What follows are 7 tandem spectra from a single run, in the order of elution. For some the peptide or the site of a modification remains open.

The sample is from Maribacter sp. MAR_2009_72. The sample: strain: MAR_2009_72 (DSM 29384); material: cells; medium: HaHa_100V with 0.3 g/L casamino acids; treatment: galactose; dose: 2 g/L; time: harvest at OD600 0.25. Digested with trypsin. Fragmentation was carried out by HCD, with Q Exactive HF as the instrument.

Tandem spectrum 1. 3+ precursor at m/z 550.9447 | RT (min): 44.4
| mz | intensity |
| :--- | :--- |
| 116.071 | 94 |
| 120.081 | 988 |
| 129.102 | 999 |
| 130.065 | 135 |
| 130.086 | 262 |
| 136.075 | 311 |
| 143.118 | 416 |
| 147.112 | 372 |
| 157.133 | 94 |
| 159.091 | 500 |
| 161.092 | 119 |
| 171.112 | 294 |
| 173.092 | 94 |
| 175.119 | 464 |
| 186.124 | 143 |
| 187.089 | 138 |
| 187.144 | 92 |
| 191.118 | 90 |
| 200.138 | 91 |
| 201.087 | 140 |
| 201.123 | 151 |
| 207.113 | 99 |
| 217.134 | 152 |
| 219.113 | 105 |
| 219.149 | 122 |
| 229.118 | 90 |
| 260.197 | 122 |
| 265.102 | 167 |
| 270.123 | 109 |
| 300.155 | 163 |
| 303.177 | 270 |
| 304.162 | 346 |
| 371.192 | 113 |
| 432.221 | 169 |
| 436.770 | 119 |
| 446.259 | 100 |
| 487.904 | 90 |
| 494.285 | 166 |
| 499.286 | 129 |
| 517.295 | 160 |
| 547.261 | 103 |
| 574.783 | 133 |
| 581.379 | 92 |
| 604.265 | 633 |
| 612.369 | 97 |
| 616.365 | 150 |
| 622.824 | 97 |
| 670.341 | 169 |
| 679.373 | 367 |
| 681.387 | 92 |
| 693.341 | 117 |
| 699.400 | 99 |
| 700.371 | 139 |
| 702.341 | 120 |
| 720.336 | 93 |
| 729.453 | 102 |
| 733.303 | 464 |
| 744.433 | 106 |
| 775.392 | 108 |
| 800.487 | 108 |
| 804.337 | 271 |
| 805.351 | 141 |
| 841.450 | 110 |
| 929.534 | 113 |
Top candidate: GKEAIISFAEGDEQR at M+1 (prob. 99%)
Molecular formula: C70H112N20O26
Peak assignments: y1 at 175.119, y2 at 303.177, y3 at 432.221, y5 at 604.265, y6 at 733.303, y7 at 804.337, b2 at 186.124, b5 at 499.286, b6 at 612.369, b7 at 699.400, b7-H2O at 681.387, immonium F at 120.081

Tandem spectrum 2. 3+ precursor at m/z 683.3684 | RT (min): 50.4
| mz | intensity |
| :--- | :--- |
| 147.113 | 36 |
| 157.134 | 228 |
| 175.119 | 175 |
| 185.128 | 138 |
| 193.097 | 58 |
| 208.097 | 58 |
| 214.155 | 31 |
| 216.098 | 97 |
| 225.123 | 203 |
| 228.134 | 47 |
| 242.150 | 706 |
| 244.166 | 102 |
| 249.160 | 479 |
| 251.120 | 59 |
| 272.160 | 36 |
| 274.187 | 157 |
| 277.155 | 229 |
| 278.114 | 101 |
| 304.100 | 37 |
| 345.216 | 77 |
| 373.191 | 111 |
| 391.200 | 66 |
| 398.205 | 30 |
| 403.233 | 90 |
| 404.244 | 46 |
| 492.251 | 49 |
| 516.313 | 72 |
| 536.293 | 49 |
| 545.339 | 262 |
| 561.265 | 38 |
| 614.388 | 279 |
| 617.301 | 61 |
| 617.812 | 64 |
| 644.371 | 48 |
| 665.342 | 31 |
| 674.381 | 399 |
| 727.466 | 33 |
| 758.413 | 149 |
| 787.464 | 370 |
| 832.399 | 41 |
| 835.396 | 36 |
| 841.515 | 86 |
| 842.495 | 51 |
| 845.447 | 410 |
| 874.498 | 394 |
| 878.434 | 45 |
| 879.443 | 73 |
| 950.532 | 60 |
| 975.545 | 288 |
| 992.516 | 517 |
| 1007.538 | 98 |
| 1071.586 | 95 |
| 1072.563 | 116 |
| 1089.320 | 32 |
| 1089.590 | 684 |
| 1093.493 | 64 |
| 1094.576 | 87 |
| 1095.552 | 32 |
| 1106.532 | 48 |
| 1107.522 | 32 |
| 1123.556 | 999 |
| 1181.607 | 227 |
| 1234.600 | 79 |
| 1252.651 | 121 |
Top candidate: GYTQKDAAEELNIPIGTVK at M+1 (prob. 70%)
Peak assignments: y1 at 147.113, y6 at 614.388, y7 at 727.466, y8 at 841.515, b8 at 835.396, b5-NH3 at 561.265, a2 at 193.097

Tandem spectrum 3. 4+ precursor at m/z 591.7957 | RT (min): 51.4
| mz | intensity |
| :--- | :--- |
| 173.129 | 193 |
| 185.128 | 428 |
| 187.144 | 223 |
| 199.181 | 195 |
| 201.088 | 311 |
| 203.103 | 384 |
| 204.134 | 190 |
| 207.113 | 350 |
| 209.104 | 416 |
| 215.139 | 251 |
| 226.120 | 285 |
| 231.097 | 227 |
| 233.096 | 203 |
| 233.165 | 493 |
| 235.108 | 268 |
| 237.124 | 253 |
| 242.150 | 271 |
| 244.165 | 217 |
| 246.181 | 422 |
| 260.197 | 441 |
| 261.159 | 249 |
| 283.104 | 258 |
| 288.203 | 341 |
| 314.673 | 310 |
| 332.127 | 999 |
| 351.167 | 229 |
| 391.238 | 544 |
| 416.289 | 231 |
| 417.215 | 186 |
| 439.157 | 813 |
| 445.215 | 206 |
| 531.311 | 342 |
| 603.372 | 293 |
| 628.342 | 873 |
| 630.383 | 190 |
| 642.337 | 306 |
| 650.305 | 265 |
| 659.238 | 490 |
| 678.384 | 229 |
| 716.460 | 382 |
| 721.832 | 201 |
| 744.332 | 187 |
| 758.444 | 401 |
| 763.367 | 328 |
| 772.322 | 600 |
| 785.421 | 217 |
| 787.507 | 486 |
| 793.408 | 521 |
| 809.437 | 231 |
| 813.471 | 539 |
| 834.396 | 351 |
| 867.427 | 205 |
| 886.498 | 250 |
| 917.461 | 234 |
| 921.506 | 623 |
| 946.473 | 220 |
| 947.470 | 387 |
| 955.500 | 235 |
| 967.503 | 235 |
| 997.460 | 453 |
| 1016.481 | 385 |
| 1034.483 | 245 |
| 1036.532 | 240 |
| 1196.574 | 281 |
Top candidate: HADDYGIKVDNVDKDFDAVVK at M+1 (prob. 99%)
Molecular formula: C104H159N27O36
Peak assignments: y2 at 246.181, y3 2+ at 173.129, y4 at 416.289, y5 at 531.311, y6 at 678.384, y7 at 793.408, y8 at 921.506, y9 at 1036.532, y11 3+ at 417.215, y17 3+ at 642.337, b2 at 209.104, b4 at 439.157, b6 at 659.238, b7 at 772.322, b13 2+ at 721.832, b15-H2O 2+ at 834.396, a7 at 744.332

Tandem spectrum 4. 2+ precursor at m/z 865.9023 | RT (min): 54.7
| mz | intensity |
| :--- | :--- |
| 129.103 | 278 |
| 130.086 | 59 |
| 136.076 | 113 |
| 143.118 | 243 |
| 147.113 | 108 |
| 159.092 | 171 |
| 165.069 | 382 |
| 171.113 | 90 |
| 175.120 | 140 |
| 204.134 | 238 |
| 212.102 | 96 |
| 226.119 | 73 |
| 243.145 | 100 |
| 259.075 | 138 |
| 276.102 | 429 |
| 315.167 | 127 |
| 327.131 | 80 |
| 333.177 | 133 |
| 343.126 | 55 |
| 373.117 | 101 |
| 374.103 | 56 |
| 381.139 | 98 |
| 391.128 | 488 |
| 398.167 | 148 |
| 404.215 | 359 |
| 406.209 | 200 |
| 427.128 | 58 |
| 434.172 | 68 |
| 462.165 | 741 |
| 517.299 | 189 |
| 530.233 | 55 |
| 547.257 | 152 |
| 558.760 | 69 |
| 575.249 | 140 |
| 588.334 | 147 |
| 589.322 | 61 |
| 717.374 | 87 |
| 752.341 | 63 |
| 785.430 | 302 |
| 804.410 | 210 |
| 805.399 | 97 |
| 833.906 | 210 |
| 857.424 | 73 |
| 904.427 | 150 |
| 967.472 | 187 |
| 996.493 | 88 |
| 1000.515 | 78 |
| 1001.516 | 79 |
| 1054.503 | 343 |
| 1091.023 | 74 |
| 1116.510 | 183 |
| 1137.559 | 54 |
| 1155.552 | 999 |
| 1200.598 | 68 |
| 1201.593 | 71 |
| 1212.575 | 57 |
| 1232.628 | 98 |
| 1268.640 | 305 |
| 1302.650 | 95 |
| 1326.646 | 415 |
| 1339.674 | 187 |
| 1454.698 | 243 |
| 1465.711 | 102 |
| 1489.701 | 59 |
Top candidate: M(+15.99)QDAITSYSEALAEGK at M+1 (prob. 99%)
Molecular formula: C72H116N18O29S
Peak assignments: y1 at 147.113, y2 at 204.134, y3 at 333.177, y4 at 404.215, y5 at 517.299, y6 at 588.334, y7 at 717.374, y8 at 804.410, y9 at 967.472, y10 at 1054.503, y11 at 1155.552, y12 at 1268.640, y13 at 1339.674, y14 at 1454.698, b2 at 276.102, b3 at 391.128, b4 at 462.165, b5 at 575.249, y1-H2O at 129.103, y1-NH3 at 130.086, y3-H2O at 315.167, b2-CH4SO at 212.102, b2-NH3 at 259.075, b3-CH4SO at 327.131, b3-H2O at 373.117, b3-NH3 at 374.103, b4-CH4SO at 398.167, a4 at 434.172, a5 at 547.257, immonium Y at 136.076

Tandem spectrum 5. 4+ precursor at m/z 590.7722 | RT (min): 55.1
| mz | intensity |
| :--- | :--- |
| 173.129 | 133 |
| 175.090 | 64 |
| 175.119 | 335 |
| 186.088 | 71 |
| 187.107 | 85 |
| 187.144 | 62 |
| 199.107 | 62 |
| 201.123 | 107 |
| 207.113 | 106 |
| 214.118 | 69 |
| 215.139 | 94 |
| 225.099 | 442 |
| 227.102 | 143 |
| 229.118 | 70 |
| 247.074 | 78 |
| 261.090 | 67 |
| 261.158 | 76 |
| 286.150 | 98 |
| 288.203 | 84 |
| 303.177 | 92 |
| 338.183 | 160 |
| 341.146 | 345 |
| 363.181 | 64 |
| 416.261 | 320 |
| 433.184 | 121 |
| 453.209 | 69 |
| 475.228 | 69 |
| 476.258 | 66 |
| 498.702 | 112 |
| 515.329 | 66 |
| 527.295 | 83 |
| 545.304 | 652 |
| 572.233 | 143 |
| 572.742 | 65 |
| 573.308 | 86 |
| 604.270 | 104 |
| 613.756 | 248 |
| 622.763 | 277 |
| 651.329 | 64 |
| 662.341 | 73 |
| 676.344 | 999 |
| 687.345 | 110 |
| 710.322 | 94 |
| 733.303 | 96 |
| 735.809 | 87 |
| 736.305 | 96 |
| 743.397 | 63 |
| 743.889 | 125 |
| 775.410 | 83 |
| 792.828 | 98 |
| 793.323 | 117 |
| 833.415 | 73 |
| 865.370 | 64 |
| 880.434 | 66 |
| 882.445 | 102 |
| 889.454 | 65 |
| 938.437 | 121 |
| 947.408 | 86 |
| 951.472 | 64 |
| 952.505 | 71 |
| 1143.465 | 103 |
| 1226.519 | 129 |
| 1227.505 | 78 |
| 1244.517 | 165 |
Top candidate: SHIDGSMHMFTPENVMEIQR at M+1 (prob. 99%)
Molecular formula: C99H155N29O32S3
Peak assignments: y1 at 175.119, y2 at 303.177, y3 at 416.261, y4 at 545.304, y5 at 676.344, y6 at 775.410, y7 at 889.454, b2 at 225.099, b3 at 338.183, b4 at 453.209, b8 at 865.370, b8 2+ at 433.184, b9 2+ at 498.702, b10 at 1143.465, b10 2+ at 572.233, b11 at 1244.517, b11 2+ at 622.763, b13 2+ at 735.809, b14 2+ at 792.828, y2-NH3 at 286.150, y4-H2O at 527.295, b11-H2O at 1226.519, b11-H2O 2+ at 613.756, int TP at 199.107, int ID-CO at 201.123, int NV at 214.118, int PE at 227.102, int ID at 229.118, int ME at 261.090, int PEN at 341.146, b13 2+ iso1 at 736.305, b14 2+ iso1 at 793.323

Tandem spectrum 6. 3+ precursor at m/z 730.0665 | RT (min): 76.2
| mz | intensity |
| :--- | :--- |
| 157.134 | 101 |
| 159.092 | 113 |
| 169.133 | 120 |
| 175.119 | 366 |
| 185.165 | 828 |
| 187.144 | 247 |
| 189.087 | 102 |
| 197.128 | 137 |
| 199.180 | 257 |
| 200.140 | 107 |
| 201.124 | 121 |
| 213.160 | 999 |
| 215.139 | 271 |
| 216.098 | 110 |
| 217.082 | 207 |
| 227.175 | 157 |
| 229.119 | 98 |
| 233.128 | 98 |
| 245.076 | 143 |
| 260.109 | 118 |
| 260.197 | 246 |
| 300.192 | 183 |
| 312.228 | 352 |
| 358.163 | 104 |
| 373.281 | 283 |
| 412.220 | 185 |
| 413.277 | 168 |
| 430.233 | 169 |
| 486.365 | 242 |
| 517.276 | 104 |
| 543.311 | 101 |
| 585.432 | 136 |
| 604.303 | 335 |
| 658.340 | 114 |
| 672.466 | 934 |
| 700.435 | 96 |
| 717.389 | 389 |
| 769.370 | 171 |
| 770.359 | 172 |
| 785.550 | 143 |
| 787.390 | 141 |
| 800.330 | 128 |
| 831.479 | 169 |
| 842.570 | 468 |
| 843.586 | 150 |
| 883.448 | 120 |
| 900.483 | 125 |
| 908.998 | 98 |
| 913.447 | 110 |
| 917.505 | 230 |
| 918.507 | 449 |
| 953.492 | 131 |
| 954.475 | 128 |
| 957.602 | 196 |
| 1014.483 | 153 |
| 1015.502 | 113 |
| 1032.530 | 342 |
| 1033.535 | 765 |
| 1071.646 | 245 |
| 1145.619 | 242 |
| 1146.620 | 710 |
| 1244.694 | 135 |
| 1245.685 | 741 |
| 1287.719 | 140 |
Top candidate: LTNTIDELSENDGISVILLK at M+1 (prob. 99%)
Molecular formula: C95H163N23O35
Peak assignments: y2 at 260.197, y3 at 373.281, y3 2+ at 187.144, y4 at 486.365, y5 at 585.432, y6 at 672.466, y7 at 785.550, y8 at 842.570, y9 at 957.602, y10 at 1071.646, y12 at 1287.719, b2 at 215.139, b4 at 430.233, b5 at 543.311, b6 at 658.340, b7 at 787.390, y8-NH3 2+ at 413.277, b2-H2O at 197.128, b4-H2O at 412.220, b7-H2O at 769.370, b7-NH3 at 770.359, b8-NH3 at 883.448, int ISV at 300.192, int IDE at 358.163

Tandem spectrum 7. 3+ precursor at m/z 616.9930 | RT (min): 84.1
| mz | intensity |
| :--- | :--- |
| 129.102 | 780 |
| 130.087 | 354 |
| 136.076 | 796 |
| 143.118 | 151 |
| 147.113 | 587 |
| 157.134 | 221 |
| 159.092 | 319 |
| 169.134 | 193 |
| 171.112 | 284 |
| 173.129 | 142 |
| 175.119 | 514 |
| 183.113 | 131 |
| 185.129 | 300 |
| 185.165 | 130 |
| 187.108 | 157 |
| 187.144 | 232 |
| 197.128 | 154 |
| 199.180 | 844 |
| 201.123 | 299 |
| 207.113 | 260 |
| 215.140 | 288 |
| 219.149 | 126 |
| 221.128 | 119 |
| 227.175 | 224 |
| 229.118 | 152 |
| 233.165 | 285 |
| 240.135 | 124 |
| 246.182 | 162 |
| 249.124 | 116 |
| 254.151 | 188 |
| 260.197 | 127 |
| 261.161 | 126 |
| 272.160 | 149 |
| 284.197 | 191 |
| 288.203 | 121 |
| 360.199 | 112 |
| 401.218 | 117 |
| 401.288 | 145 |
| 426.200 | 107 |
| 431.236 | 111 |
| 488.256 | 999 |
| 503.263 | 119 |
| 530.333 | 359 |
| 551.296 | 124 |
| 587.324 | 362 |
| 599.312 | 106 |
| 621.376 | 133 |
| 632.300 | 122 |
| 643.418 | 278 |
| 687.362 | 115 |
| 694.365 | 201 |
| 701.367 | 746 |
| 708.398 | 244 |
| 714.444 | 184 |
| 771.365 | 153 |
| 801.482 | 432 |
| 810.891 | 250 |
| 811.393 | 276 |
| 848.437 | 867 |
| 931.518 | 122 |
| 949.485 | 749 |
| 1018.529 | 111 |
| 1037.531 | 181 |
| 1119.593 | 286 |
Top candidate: ALVEADGDFESAIEILR at M+1 (prob. 90%)
Molecular formula: C81H130N20O29
Peak assignments: y1 at 175.119, y2 at 288.203, y3 at 401.288, y4 at 530.333, y5 at 643.418, y6 at 714.444, y7 at 801.482, b2 at 185.129, b3 at 284.197, b6 at 599.312, b8 at 771.365, a2 at 157.134